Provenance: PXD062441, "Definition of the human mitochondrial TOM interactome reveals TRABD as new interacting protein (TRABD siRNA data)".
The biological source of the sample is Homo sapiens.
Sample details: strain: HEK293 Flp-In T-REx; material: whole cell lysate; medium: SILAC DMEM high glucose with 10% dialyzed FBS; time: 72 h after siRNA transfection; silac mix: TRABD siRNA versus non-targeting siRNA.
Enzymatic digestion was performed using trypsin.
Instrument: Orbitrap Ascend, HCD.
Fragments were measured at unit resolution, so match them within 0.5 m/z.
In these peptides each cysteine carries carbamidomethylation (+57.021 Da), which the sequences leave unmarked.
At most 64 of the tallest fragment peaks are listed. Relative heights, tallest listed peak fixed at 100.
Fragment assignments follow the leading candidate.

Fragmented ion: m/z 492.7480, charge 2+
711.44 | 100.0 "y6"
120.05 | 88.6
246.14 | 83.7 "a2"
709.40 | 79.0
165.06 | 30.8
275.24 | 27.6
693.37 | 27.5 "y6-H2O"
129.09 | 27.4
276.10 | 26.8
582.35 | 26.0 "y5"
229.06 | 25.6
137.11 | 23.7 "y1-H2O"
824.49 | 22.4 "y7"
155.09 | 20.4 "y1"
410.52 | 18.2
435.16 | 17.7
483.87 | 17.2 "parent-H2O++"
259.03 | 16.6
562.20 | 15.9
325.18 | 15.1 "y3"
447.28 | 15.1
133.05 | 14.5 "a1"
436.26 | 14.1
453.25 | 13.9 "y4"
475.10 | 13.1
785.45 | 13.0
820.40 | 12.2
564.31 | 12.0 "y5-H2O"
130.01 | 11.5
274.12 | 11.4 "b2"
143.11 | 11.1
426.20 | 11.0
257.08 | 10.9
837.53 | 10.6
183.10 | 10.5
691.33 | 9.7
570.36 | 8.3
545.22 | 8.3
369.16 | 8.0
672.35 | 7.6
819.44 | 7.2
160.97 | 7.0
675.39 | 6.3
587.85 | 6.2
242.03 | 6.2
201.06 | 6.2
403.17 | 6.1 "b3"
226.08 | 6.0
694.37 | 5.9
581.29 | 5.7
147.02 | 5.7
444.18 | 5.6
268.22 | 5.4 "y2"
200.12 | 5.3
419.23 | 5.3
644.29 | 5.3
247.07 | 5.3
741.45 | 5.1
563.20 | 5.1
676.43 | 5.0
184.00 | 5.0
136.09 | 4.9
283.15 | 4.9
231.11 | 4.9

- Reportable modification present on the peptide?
  Yes, list a heavy SILAC label on K8.

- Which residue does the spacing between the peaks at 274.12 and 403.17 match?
  The gap is 129.05, which matches glutamate (E), residue mass 129.04.

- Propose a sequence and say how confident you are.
  CLEEQGLK(+8)
Match confidence: 0.99

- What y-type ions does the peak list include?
  y1, y2, y3, y4, y5, y6 and y7.

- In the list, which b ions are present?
  b2 and b3.